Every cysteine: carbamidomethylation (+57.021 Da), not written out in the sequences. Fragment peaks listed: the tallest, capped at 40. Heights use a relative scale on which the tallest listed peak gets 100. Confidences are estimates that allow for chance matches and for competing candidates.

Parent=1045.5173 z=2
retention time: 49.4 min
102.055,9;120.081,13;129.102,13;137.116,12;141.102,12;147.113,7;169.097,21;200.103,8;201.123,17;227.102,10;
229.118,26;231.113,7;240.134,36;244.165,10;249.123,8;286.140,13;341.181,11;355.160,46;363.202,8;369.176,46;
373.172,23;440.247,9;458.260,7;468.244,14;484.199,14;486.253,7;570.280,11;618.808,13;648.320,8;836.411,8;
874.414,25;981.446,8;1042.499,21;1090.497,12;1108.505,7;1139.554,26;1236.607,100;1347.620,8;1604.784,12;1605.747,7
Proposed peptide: DLGSLPAAEPPPAPESGLEDK - 0.99
PTMs: none; Formula: C91H144N22O34; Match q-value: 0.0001; From protein: TATA box-binding protein-associated factor RNA polymerase I subunit C (TAF1C, Q15572); Taxon: Homo sapiens; Neutral mass: 2089.020 Da; Order not shown by the fragments: D1-L2, P6-E9, P12-A13, P14-E15, S16-D20
Assigned peaks:
147.113: y1
648.320: y6
874.414: y8
1042.499: y10
1139.554: y11
570.280: y11^2
1236.607: y12
618.808: y12^2
1604.784: y16
229.118: b2
286.140: b3
373.172: b4
486.253: b5
129.102: y1-H2O
355.160: b4-H2O
468.244: b5-H2O
836.411: b9-H2O
201.123: a2
458.260: a5
141.102: internal PA-CO
169.097: internal PA
227.102: internal EP
240.134: internal PAA
363.202: internal PPPA
369.176: internal PAAE
102.055: Imm-E

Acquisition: Sample species: Homo sapiens. The digestion used trypsin. How were the spectra acquired? On Q Exactive, using HCD.